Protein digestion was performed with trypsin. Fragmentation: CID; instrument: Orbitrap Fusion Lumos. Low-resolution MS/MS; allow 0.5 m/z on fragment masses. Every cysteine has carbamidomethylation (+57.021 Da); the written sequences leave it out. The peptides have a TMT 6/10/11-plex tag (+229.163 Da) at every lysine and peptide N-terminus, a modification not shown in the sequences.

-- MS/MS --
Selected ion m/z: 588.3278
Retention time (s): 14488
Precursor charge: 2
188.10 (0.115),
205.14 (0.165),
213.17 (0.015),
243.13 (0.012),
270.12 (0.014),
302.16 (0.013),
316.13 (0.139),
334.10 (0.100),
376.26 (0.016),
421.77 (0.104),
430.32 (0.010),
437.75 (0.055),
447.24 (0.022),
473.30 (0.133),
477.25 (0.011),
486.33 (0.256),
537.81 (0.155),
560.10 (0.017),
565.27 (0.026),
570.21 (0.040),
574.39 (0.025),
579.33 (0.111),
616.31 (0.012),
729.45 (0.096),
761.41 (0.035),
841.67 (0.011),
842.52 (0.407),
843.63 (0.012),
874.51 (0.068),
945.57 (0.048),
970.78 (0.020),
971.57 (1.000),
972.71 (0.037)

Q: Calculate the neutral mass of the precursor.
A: 1174.641 Da, calculated as (m/z − 1.00728) × 2.

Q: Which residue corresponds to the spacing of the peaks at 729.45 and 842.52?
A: The interval measures 113.07 and matches leucine or isoleucine (L/I), residue mass 113.08.

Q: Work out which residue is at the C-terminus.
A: W, that is, tryptophan.

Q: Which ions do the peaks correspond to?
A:
- b7, 971.57
- b6, 842.52
- y1, 205.14
- y2-H2O, 316.13
- a3, 473.30
- y1-NH3, 188.10
- precursor-H2O 2+, 579.33
- y2, 334.10
- b5, 729.45
- b7 isotope, 972.71
- y3, 447.24
- b6 isotope, 843.63

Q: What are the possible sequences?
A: LASDLLEW
Confidence: 99%

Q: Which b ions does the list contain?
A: b5, b6 and b7.